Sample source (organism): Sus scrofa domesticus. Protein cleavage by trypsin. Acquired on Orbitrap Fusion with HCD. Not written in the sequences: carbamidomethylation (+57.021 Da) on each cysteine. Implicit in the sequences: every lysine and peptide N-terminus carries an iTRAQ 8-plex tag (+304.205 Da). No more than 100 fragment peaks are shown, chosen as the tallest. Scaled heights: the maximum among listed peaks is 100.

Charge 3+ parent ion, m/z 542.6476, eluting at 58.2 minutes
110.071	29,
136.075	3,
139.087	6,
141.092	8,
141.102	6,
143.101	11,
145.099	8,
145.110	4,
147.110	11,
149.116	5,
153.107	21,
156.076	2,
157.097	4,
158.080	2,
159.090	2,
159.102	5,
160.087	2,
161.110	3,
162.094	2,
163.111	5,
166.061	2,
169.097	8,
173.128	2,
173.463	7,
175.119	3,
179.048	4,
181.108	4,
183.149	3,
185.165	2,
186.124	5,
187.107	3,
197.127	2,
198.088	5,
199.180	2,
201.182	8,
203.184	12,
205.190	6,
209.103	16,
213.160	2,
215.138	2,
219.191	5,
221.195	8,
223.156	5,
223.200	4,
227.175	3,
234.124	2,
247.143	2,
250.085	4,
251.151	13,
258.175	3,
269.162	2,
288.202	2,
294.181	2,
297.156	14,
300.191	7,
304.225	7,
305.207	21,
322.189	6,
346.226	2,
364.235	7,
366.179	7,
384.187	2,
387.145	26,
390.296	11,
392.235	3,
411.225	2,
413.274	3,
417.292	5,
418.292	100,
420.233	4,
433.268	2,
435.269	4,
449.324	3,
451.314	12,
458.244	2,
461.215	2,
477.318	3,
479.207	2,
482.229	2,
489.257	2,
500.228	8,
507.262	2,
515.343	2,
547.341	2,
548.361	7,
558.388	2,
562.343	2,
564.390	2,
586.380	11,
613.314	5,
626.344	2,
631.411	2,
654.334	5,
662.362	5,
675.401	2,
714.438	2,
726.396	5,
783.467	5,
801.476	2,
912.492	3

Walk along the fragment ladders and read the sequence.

Given a precursor m/z of 542.6476 and a charge of 3+, the neutral mass equals 1624.921 Da.

With water plus a proton (19.018) as the starting point, the y ladder from the C-terminus reads:
y1 179.048: +160.030 = C(+57.02)
y2 250.085: +71.037 = A
y3 387.145: +137.060 = H
y4 500.228: +113.083 = L/I
y5 613.314: +113.086 = L/I
y6 726.396: +113.082 = L/I
y 912.492: +186.096 = a mass that would fit W, or S + V
Delta (MH+ - last y): 713.44 = an unresolved gap

b series from the N-terminal end, starting value H+ (1.007):
b1 418.292: +417.285 = L/I with the terminal +304.21
b2 515.343: +97.051 = P
b3 586.380: +71.037 = A
b4 714.438: +128.058 = Q
b5 801.476: +87.038 = S

b 801.476 plus y 726.396 differs from the neutral mass plus two protons by 99.06 = V

IPAQSVILLHAC, calculated mass 1624.928 Da, is the peptide that was matched. The ladders do not distinguish L from I.

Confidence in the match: 99%
Labelled peaks: b1 418.292 | imm H 110.071 | y3 387.145 | int. PAQ 297.156 | a1 390.296 | b3 586.380 | y4 500.228 | int. SVI 300.191 | int. LLH 364.235 | int. LHA 322.189 | y6 726.396 | b5-H2O 783.467 | y5 613.314 | y2 250.085 | int. LLHA 435.269 | y1 179.048 | int. ILLH 477.318 | int. SVIL 413.274 | y8 912.492 | b5 801.476 | int. PAQS 384.187 | b2 515.343 | b4 714.438 | a3 558.388